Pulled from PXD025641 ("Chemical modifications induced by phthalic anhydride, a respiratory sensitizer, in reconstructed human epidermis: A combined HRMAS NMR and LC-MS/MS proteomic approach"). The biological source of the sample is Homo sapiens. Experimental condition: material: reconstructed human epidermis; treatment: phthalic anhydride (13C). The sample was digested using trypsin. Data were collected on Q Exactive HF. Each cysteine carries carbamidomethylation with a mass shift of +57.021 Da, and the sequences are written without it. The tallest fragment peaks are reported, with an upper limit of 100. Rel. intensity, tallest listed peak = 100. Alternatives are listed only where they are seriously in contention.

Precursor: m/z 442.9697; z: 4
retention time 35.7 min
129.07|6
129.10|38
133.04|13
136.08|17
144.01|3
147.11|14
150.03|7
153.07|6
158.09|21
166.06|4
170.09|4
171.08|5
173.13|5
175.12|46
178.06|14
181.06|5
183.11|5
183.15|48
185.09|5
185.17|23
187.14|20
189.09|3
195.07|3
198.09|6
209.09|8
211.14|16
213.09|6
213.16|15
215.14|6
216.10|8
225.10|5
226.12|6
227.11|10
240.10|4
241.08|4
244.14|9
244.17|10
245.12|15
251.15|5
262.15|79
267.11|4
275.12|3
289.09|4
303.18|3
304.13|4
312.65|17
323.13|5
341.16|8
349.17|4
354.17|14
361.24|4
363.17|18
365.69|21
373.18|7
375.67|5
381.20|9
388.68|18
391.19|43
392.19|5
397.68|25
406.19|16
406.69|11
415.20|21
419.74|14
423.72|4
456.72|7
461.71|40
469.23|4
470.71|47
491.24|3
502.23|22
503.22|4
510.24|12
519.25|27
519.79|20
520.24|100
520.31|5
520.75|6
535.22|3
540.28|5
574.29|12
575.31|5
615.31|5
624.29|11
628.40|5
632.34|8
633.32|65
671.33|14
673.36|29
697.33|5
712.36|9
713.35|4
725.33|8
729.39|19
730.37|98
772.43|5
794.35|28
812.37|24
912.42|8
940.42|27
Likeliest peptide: SRHENTSQVPLQ(deam)ESR, 99%
PTMs: deamidation on Q12; Formula: C71H117N25O28; Precursor mass error: -0.2 ppm; Matched intensity: 62%; Protein match: Filaggrin (FLG, P20930); Protein's organism: Homo sapiens; Precursor neutral mass: 1767.850 Da; Residues the ladder does not order: S1-R2
Matched peaks: 158.09 [y1-NH3], 171.08 [internal TS-H2O], 175.12 [y1], 183.15 [internal PL-CO], 189.09 [internal TS], 198.09 [internal NT-H2O], 211.14 [internal PL], 216.10 [internal NT], 227.11 [b2-NH3], 244.14 [b2], 245.12 [y2-NH3], 262.15 [y2], 267.11 [internal HE], 304.13 [b5-NH3²⁺], 312.65 [b5²⁺], 354.17 [b6-H2O²⁺], 363.17 [b6²⁺], 365.69 [y6²⁺], 373.18 [y3-H2O], 381.20 [b3], 391.19 [y3], 397.68 [b7-H2O²⁺], 406.69 [b7²⁺], 461.71 [b8-H2O²⁺], 469.23 [internal PLQ(deam)E], 470.71 [b8²⁺], 502.23 [y4-H2O], 510.24 [b4], 520.24 [y4], 615.31 [y5-H2O], 624.29 [b5], 633.32 [y5], 712.36 [y6-H2O], 713.35 [y6-NH3], 725.33 [b6], 730.37 [y6], 794.35 [b7-H2O], 812.37 [b7], 940.42 [b8]